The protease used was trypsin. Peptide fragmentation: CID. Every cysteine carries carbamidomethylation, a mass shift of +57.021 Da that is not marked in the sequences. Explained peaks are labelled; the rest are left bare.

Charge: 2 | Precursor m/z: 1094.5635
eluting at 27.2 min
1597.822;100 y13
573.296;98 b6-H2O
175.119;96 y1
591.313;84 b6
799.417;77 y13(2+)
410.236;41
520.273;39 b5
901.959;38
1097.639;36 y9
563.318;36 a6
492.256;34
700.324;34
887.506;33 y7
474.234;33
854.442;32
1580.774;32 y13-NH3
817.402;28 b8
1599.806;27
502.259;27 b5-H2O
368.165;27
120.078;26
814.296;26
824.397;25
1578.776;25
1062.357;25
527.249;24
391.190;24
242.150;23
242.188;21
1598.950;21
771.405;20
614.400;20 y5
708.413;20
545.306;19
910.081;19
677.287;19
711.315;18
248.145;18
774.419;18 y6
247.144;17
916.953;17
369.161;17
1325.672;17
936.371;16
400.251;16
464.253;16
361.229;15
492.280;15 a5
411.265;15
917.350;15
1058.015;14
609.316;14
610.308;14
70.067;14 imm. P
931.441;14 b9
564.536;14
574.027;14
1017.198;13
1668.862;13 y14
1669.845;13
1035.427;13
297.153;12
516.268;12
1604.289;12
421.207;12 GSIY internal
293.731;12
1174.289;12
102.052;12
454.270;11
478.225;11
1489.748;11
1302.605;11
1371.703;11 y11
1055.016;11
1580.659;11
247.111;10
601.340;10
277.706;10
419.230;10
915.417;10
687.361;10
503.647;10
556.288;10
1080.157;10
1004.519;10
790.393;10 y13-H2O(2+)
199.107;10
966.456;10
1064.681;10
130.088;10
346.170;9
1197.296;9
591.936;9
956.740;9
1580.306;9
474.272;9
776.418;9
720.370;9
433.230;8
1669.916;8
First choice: VGSIYAPENCPILCINLVR (confident)
PTMs: only the fixed ones
Monoisotopic mass: 2187.1180 Da
Mass error: -2.6 ppm
Bonds covered: 9 of 18
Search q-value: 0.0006
Precursor neutral mass: 2187.112 Da